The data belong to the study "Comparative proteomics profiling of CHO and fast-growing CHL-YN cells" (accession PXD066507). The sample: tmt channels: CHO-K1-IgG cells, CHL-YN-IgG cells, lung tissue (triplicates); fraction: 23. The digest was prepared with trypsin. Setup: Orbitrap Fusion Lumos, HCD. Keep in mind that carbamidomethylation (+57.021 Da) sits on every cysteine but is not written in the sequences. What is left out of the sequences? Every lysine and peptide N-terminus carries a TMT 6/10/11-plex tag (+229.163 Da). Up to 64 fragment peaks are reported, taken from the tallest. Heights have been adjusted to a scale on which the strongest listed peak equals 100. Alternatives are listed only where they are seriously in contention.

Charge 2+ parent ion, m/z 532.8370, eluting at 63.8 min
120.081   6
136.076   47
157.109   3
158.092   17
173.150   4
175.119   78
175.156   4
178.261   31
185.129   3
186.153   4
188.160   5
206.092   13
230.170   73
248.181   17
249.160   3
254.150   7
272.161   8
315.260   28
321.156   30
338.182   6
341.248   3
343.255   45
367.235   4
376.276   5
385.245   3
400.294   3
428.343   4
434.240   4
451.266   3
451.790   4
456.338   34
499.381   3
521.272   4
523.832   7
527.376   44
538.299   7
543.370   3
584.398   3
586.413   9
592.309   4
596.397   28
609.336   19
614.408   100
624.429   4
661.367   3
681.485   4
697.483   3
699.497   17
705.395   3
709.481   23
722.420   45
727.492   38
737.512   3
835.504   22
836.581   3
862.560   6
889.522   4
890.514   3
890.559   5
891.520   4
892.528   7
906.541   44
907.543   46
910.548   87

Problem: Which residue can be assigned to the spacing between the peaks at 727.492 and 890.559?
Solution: They sit 163.067 apart, and that matches tyrosine (Y) (residue mass 163.063).

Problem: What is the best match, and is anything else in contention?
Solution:
1) LLASLYR - confident

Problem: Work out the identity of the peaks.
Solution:
b4	614.408
y1	175.119
cleaved tag	230.170
immonium Y	136.076
y6	722.420
b1	343.255
b3	527.376
b5	727.492
b2	456.338
y2-NH3	321.156
a1	315.260
b4-H2O	596.397
b5-H2O	709.481
y5	609.336
y1-NH3	158.092
a5	699.497
a4	586.413
internal LAS	272.161
internal LAS-H2O	254.150
prec-H2O++	523.832
y4	538.299
a6	862.560
y2	338.182
b6	890.559
a2	428.343
y3-NH3	434.240
y5-NH3	592.309
y4-NH3	521.272
a3	499.381
y3	451.266
internal LASL	385.245
y6-NH3	705.395
internal LA	185.129
y1-H2O	157.109

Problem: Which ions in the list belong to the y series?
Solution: y1, y2, y3, y4, y5 and y6.

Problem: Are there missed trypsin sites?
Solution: No, none.